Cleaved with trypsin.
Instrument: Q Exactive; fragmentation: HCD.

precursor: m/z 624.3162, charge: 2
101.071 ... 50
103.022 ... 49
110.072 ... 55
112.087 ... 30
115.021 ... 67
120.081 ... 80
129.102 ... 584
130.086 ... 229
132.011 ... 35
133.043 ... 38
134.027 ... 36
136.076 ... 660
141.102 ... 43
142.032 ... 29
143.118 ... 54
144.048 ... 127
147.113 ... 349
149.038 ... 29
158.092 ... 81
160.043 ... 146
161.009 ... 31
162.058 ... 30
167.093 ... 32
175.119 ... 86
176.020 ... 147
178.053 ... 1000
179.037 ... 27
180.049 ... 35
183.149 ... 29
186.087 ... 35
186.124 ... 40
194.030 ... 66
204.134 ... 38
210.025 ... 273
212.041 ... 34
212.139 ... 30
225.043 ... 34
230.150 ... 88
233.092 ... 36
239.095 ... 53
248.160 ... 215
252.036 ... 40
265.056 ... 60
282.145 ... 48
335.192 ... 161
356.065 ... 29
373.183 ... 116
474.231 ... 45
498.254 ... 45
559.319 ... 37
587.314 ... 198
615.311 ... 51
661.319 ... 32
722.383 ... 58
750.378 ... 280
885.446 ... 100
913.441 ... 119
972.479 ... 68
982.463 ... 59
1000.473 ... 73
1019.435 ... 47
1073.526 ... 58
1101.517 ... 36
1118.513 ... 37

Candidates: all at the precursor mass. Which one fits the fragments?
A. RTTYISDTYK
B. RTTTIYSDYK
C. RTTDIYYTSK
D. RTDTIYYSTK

D fits best. b and y ions matched in the spectrum: 3 for A, 2 for B, 9 for C and 12 for D.

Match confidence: firm
What each peak is:
| m/z | ion |
|---|---|
| 147.113 | y1 |
| 248.160 | y2 |
| 335.192 | y3 |
| 498.254 | y4 |
| 661.319 | y5 |
| 373.183 | b3 |
| 474.231 | b4 |
| 587.314 | b5 |
| 750.378 | b6 |
| 913.441 | b7 |
| 1000.473 | b8 |
| 1101.517 | b9 |
| 129.102 | y1-H2O |
| 130.086 | y1-NH3 |
| 230.150 | y2-H2O |
| 982.463 | b8-H2O |
| 559.319 | a5 |
| 722.383 | a6 |
| 885.446 | a7 |
| 972.479 | a8 |
| 1073.526 | a9 |
| 615.311 | p-H2O^2+ |
| 112.087 | imm(R-NH3) |
| 136.076 | imm(Y) |